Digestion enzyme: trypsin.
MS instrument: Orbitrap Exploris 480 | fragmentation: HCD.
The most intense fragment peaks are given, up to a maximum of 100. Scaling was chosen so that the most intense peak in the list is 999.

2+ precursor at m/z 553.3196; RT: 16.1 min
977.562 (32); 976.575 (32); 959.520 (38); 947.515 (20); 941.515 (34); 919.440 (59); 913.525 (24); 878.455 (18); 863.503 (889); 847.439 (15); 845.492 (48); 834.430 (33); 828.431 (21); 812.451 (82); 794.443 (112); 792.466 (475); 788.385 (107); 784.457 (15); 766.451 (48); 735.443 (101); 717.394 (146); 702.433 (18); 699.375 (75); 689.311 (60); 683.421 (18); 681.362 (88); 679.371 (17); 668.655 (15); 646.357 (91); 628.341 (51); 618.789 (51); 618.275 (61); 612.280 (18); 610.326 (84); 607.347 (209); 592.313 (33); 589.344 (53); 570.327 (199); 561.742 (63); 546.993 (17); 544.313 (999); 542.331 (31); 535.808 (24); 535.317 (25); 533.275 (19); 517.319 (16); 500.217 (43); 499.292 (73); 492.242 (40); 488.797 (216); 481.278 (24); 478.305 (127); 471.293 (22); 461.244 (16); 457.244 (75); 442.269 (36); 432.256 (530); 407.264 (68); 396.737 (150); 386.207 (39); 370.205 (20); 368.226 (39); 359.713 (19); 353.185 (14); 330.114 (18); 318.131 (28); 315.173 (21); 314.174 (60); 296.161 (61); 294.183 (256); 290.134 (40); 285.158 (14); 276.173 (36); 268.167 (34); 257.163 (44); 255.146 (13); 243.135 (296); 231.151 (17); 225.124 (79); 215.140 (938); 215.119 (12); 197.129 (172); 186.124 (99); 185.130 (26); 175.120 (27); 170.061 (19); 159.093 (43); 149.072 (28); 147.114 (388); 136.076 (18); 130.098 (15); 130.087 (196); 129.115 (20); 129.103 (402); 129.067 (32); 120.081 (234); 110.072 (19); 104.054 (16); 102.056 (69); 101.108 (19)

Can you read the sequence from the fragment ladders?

With m/z 553.3196 and charge 2+, the precursor has a neutral mass of 1104.625 Da.

Take water plus a proton (19.018) as the start and read the y series from the C-terminus:
y1 147.114: +128.096 = K
y2 294.183: +147.069 = F
y3 407.264: +113.081 = L/I
y4 478.305: +71.041 = A
y5 607.347: +129.042 = E
y6 735.443: +128.096 = K
y7 792.466: +57.023 = G
y8 863.503: +71.037 = A
Mass difference, last y ion to MH+: 242.13 = a gap that may be E + L/I, or K + N (this step gives no order)

b ions: N-terminus first, starting mass one proton (1.007):
b2 243.135: +242.128 = a gap that may be E + L/I, or K + N (this step gives no order)
b3 314.174: +71.039 = A
b5 499.292: +185.118 = a gap that may be G + K (this step gives no order)
b7 699.375: +200.083 = a gap that may be A + E (this step gives no order)
b8 812.451: +113.076 = L/I
b9 959.520: +147.069 = F
Final b -> MH+ less water: 128.10 = K

Reading, N- to C-terminus: {242.128}AGKEALFK (unresolved stretches are given as masses). Leu and Ile weigh the same, so both are written L.

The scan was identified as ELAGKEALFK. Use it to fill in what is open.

- EL: calculated 242.127, observed 242.128
Total: 1104.618 Da calculated, 1104.625 Da from the precursor.

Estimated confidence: 99%
Fragment annotation: 147.11 -> y1, 294.18 -> y2, 407.26 -> y3, 478.31 -> y4, 607.35 -> y5, 735.44 -> y6, 368.23 -> y6 2+, 792.47 -> y7, 396.74 -> y7 2+, 863.50 -> y8, 432.26 -> y8 2+, 488.80 -> y9 2+, 243.14 -> b2, 314.17 -> b3, 499.29 -> b5, 699.38 -> b7, 812.45 -> b8, 959.52 -> b9, 129.10 -> y1-H2O, 130.09 -> y1-NH3, 276.17 -> y2-H2O, 589.34 -> y5-H2O, 359.71 -> y6-NH3 2+, 845.49 -> y8-H2O, 225.12 -> b2-H2O, 296.16 -> b3-H2O, 353.19 -> b4-H2O, 481.28 -> b5-H2O, 610.33 -> b6-H2O, 681.36 -> b7-H2O, 794.44 -> b8-H2O, 941.52 -> b9-H2O, 102.06 -> a1, 215.14 -> a2, 471.29 -> a5, 784.46 -> a8, 544.31 -> p-H2O 2+, 129.07 -> internal AG, 185.13 -> internal LA, 186.12 -> internal GK, 257.16 -> internal AGK, 386.21 -> internal AGKE, 442.27 -> internal KEAL, 461.24 -> internal EALF, 101.11 -> imm(K), 120.08 -> imm(F)